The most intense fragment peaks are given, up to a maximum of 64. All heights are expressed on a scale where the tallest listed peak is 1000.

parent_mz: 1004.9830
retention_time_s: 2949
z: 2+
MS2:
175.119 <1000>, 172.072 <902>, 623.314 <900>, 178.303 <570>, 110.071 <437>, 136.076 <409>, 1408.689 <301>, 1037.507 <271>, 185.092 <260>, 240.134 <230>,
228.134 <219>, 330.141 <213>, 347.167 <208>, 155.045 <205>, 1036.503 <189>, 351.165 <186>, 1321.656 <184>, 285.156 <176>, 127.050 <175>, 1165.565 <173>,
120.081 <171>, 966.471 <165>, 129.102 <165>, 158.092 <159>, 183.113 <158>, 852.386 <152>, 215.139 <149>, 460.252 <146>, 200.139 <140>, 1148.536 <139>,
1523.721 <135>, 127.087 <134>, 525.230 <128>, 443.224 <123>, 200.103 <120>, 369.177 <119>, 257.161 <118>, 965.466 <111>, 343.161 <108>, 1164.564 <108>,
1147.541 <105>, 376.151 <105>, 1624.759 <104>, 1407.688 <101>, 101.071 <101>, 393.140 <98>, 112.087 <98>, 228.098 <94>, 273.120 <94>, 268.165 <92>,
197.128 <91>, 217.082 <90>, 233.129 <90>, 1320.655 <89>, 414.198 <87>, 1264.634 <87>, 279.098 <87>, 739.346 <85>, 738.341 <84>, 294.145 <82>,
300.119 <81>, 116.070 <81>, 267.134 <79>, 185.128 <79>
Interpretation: GNLTTDSGVQALNDYLGDR (very high, 99%)
Formula: C83H133N25O33; Calculated monoisotopic mass: 2007.9498 Da; Error: +0.8 ppm; Protein match: Elongation factor 1-beta (O3P69_002628, A0AAW0UM69); Protein's organism: Scylla paramamosain; Measured neutral mass: 2007.951 Da; Cleavage: one end was not made by the enzyme; Order not fixed by the main ion series: G1-N2, T4-D6, G8-V9, G17-D18
Identified fragments: 101.071 = Q immonium, 112.087 = R-NH3 immonium, 136.076 = Y immonium, 155.045 = b2-NH3, 158.092 = y1-NH3, 172.072 = b2, 175.119 = y1, 185.128 = int AL, 197.128 = int LT-H2O, 200.103 = int QA, 200.139 = int NL-CO, 215.139 = int LT, 217.082 = int TD, 228.134 = int NL, 257.161 = a3, 273.120 = y2-NH3, 279.098 = int DY, 285.156 = b3, 330.141 = y3-NH3, 343.161 = int LND, 347.167 = y3, 369.177 = b4-NH3, 393.140 = int NDY, 414.198 = int ALND, 443.224 = y4-NH3, 460.252 = y4, 623.314 = y5, 738.341 = y6, 852.386 = y7, 965.466 = y8, 1036.503 = y9, 1147.541 = y10-NH3, 1148.536 = y10-NH3 isotope, 1164.564 = y10, 1320.655 = y12, 1407.688 = y13

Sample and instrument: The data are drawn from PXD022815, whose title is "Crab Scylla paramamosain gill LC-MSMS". Species sampled: Scylla paramamosain. Digestion protease: trypsin. Acquisition details: instrument Orbitrap Fusion Lumos, fragmentation HCD.